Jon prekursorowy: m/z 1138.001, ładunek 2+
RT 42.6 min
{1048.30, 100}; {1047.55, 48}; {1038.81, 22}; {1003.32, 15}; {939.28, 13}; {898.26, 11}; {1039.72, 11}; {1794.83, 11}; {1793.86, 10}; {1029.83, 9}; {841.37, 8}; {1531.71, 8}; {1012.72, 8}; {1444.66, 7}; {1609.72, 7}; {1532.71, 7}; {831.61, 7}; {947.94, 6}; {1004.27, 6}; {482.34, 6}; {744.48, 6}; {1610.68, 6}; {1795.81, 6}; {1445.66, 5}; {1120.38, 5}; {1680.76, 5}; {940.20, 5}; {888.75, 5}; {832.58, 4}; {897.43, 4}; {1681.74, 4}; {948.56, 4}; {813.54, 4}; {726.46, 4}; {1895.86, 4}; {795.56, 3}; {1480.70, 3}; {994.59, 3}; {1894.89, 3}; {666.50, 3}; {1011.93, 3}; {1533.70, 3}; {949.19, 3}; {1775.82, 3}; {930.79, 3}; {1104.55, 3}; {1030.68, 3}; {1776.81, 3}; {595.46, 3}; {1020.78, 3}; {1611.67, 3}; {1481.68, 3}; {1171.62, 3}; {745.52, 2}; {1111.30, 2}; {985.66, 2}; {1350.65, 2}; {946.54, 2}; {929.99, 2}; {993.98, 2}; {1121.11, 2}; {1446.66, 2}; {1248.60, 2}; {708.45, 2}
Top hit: N[Deamidated]GGLGSSGLSN[Deamidated]GTGSTMEALTQAY, probability 0.75; alternatively none of these, probability 0.25
Precursor neutral mass: 2273.987 Da
Peak identities: {"y4": 482.34, "y5": 595.46, "y6": 666.50, "b9-H2O": 726.46, "b9": 744.48, "b9 iso1": 745.52, "y7": 795.56, "b10-H2O": 813.54, "b11": 946.54, "b12": 1003.32, "b12 iso1": 1004.27, "b13": 1104.55, "y11": 1171.62, "b15": 1248.60, "y14": 1444.66, "y14 iso1": 1445.66, "b17": 1480.70, "b17 iso1": 1481.68, "y15": 1531.71, "y15 iso1": 1532.71, "b18": 1609.72, "b18 iso1": 1610.68, "b19": 1680.76, "b19 iso1": 1681.74, "b20-H2O": 1775.82, "b20": 1793.86, "b20 iso1": 1794.83, "b21": 1894.89, "b21 iso1": 1895.86}

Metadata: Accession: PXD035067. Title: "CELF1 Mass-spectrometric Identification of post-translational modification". Taxon: Homo sapiens. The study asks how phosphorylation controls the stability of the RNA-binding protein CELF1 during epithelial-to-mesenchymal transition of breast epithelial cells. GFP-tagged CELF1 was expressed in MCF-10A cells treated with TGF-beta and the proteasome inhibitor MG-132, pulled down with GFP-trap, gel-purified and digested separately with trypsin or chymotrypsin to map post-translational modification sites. Conditions of this sample: strain: MCF-10A; material: cells, GFP-CELF1 immunoprecipitate gel band; genotype: overexpression of GFP-tagged wild-type CELF1; extract: chymotrypsin digest. Peptides were generated by digestion with chymotrypsin. Measured on Orbitrap Fusion Lumos (CID). Fragment m/z values are accurate only to about 0.5.